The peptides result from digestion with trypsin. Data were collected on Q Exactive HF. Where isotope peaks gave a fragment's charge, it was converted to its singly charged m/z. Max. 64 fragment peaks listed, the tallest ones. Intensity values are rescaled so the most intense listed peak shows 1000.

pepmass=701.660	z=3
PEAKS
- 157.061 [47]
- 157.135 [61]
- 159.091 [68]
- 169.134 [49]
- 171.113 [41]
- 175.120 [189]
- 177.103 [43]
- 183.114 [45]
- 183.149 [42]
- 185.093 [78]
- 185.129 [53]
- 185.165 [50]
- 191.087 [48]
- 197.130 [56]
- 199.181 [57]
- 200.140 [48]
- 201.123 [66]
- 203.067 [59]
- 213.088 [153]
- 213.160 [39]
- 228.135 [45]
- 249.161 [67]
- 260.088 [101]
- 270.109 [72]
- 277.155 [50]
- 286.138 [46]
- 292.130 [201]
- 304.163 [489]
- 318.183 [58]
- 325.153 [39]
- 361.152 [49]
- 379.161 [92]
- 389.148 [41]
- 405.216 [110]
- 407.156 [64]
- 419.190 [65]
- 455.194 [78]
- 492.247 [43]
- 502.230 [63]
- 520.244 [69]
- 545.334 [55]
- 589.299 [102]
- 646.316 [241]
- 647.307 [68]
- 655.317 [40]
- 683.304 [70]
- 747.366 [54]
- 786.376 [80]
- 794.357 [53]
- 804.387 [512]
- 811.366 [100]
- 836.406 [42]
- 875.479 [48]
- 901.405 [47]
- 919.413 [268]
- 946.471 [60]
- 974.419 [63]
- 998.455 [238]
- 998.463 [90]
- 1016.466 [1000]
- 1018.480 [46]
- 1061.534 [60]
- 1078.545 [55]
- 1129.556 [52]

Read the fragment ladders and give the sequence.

The precursor at m/z 701.660 with charge 3+ has a neutral mass of 2101.958 Da.

The y ions, taken from the C-terminus, build up from water plus a proton (19.018):
y1 175.120: +156.102 = R
y2 304.163: +129.043 = E
y3 419.190: +115.027 = D
y5 589.299: +170.109 = a gap that fits A + V, or G + L/I (order open)
y6 646.316: +57.017 = G
y7 747.366: +101.050 = T
y8 804.387: +57.021 = G
y9 919.413: +115.026 = D
y10 1016.466: +97.053 = P
y11 1129.556: +113.090 = L/I
Remaining mass between the last y ion and MH+: 973.41 = a stretch of undetermined residues

The b series is read from the N-terminus and starts from a proton (1.007):
b2 203.067: +202.060 = a gap that fits A + M, or D + S (order open)
b3 260.088: +57.021 = G
b4 407.156: +147.068 = F
b5 520.244: +113.088 = L/I
b6 683.304: +163.060 = Y
b7 811.366: +128.062 = Q
b8 974.419: +163.053 = Y

That gives [202.060 Da]GFLYQYLPDGTG[170.109 Da]DER; these steps do not settle the rest. L stands for leucine or isoleucine, which have the same mass.

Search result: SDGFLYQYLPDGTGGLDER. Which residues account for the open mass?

- SD: calculated 202.059, observed 202.060
- GL: calculated 170.106, observed 170.109
Calculated mass 2101.959 Da; observed 2101.958 Da.

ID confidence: 99%
Ion assignments: 171.113 int. GL | 175.120 y1 | 185.093 int. PD-CO | 203.067 b2 | 213.088 int. PD | 228.135 int. GGL | 249.161 int. LY-CO | 260.088 b3 | 270.109 int. PDG | 277.155 int. LY | 292.130 int. YQ | 304.163 y2 | 318.183 int. GFL | 379.161 a4 | 389.148 b4-H2O | 405.216 int. LYQ | 407.156 b4 | 419.190 y3 | 455.194 int. YQY | 492.247 a5 | 502.230 b5-H2O | 520.244 b5 | 589.299 y5 | 646.316 y6 | 683.304 b6 | 747.366 y7 | 786.376 y8-H2O | 804.387 y8 | 811.366 b7 | 901.405 y9-H2O | 919.413 y9 | 974.419 b8 | 998.455 y10-H2O | 1016.466 y10 | 1129.556 y11